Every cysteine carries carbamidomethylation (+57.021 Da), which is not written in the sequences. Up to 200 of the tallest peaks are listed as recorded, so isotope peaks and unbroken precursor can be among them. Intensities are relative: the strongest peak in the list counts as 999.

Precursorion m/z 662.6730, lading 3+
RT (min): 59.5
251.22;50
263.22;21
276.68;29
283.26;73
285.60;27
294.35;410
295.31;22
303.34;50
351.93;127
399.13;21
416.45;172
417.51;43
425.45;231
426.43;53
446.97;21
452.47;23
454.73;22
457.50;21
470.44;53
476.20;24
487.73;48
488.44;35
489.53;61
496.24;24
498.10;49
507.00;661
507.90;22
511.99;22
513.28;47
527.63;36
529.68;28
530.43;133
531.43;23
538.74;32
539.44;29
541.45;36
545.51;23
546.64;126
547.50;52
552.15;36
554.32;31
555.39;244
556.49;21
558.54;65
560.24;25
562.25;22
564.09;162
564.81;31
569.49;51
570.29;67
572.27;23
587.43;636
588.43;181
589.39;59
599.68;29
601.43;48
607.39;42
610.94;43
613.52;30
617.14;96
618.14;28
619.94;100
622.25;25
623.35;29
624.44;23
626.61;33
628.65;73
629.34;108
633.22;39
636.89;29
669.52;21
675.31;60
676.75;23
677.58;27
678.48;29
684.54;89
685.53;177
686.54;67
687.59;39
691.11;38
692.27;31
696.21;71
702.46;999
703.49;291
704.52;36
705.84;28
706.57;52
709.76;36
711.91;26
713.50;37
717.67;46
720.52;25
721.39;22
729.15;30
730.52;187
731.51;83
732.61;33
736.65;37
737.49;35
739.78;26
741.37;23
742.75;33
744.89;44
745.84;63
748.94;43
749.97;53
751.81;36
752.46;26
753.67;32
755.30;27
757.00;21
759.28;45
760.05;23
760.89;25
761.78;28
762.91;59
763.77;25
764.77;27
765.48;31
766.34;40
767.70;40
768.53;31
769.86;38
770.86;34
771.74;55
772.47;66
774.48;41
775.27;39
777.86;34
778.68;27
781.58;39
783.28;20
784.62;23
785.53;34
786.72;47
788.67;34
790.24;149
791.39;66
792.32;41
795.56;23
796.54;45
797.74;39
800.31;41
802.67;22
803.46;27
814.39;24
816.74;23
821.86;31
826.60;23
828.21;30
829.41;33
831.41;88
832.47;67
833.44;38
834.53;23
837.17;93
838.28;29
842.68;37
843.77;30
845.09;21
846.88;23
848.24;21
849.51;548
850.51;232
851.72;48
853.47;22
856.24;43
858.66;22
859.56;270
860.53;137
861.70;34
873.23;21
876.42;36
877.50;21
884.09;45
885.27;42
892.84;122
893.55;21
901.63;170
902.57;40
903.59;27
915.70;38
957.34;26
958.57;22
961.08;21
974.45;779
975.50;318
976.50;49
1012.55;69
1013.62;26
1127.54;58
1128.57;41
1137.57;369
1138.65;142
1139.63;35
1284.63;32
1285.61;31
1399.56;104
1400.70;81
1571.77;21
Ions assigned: 702.46 (y6+), 974.45 (b8+), 507.00 (y8++), 587.43 (y5+), 849.51 (y7+), 294.35 (y5++), 1137.57 (b9+), 975.50 (b8+ M+1), 703.49 (y6+ M+1), 859.56 (b7+), 555.39 (y9-H2O++), 850.51 (y7+ M+1), 425.45 (y7++), 730.52 (b6+), 588.43 (y5+ M+1), 685.53 (y11++), 416.45 (y3+), 901.63 (y14++), 1138.65 (b9+ M+1), 860.53 (b7+ M+1), 530.43 (y4+), 351.93 (y6++), 619.94 (y10-H2O++), 837.17 (y13++), 684.54 (y6-H2O+), 731.51 (b6+ M+1), 1012.55 (y8+), 470.44 (b4+), 303.34 (y2+), 417.51 (y3+ M+1), 1284.63 (b10+), 1285.61 (b10+ M+1), 1013.62 (y8+ M+1), 531.43 (y4+ M+1)
Peptide: ALERFLEDYFDGNLKR
Confidence in the match: almost certain
Not ruled out: none
Calculated mass: 1985.0007 Da; Bonds covered: 13 of 15; Source protein: Protein disulfide-isomerase A3 (PDIA3, P38657); Measured neutral mass: 1984.997 Da; Stretches of unproven order: A1-L2, K15-R16

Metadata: The sample was sourced from Bos taurus. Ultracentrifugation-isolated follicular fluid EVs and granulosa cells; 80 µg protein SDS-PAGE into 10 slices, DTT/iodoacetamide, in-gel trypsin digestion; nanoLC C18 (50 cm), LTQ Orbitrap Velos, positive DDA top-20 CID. Recorded for this sample: material: granulosa cells; setting: small antral follicles 3-6 mm; extract: SDS-PAGE 10 bands, in-gel trypsin digest. The protease used was trypsin. Acquisition instrument: LTQ Orbitrap Velos. The fragment scans are low resolution (about ±0.5 m/z).